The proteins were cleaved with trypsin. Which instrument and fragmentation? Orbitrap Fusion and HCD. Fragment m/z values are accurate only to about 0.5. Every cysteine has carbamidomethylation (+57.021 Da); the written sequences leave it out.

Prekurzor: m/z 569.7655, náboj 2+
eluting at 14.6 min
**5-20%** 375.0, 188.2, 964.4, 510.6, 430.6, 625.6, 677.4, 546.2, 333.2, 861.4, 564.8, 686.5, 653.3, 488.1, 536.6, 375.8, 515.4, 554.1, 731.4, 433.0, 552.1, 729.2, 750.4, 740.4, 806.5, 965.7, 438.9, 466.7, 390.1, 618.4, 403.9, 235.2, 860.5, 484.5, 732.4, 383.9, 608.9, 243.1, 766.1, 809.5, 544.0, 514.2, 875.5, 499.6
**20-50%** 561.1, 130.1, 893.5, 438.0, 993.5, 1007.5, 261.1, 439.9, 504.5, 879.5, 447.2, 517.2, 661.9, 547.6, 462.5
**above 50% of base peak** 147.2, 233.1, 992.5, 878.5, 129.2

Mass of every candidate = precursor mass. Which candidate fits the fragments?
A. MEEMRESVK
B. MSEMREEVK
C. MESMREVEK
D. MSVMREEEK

A

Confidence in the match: very strong, 99%
Assignments:
ion	m/z
y1	147.2
a2	233.1
b8	992.5
y7	878.5
y1-18	129.2
precursor-18(2+)	561.1
b7	893.5
b8 13C	993.5
y8	1007.5
b2	261.1
y7(2+)	439.9
y8(2+)	504.5
y7 13C	879.5
b5	677.4
y3	333.2
y6-18	731.4
b6	806.5
b3	390.1
y5	618.4
b2-18	243.1